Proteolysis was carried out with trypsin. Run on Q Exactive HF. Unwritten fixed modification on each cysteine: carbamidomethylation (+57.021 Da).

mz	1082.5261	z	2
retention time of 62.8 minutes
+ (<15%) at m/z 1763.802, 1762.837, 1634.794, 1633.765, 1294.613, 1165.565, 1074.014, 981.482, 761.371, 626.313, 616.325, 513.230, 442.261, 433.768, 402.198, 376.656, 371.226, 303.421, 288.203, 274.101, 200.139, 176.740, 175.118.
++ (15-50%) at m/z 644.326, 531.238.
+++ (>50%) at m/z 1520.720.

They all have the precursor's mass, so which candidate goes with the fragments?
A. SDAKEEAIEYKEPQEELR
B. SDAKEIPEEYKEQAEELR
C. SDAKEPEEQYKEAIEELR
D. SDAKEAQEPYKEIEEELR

The answer is B.

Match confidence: 99%
Fragment matches: y1 = 175.118, int AK = 200.139, b3 = 274.101, y2 = 288.203, int KEI = 371.226, b4 = 402.198, int AKEI = 442.261, b5-H2O = 513.230, b5 = 531.238, a6 = 616.325, b6-H2O = 626.313, b6 = 644.326, y16^2+ = 981.482, precursor-NH3^2+ = 1074.014, y9 = 1165.565, y10 = 1294.613, y12 = 1520.720, y14 = 1762.837